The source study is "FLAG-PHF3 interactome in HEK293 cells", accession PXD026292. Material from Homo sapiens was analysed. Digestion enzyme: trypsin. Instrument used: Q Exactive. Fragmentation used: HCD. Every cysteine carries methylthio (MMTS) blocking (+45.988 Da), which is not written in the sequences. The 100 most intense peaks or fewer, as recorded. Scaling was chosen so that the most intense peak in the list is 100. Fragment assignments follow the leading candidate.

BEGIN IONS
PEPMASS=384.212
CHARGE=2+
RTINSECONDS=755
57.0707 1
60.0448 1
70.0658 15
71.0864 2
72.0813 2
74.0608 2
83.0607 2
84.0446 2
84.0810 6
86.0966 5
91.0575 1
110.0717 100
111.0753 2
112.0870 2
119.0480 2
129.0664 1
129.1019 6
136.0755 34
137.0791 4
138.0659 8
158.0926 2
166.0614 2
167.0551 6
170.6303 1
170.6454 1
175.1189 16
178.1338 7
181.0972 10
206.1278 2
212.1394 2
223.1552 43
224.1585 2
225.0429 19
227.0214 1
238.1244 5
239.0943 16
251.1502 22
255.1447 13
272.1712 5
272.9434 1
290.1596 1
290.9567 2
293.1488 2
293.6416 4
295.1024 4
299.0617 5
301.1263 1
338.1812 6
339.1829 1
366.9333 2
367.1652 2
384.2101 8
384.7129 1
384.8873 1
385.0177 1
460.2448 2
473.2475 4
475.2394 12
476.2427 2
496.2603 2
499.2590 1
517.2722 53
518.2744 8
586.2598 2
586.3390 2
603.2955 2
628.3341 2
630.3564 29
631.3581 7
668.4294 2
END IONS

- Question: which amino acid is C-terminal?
  R, that is, arginine.

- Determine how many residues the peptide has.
  It contains 7 residues.

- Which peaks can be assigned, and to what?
  175.1189 y1 +R | 272.1712 y2 +P | 517.2722 y5 +GST | 630.3564 y6 +L | 251.1502 b2 +HL | 158.0926 y1-NH3 | 255.1447 y2-NH3 | 499.2590 y5-H2O | 290.1596 b3-H2O | 223.1552 a2 | 384.2101 precursor²⁺ | 60.0448 S immonium | 70.0658 P immonium | 74.0608 T immonium | 86.0966 L/I immonium | 110.0717 H immonium | 112.0870 R-NH3 immonium | 111.0753 H immonium isotope | 224.1585 a2 isotope | 384.7129 precursor²⁺ isotope | 518.2744 y5 isotope | 631.3581 y6 isotope

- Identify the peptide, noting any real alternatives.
  HLGSTPR (99%)

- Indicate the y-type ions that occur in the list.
  y1, y2, y5 and y6.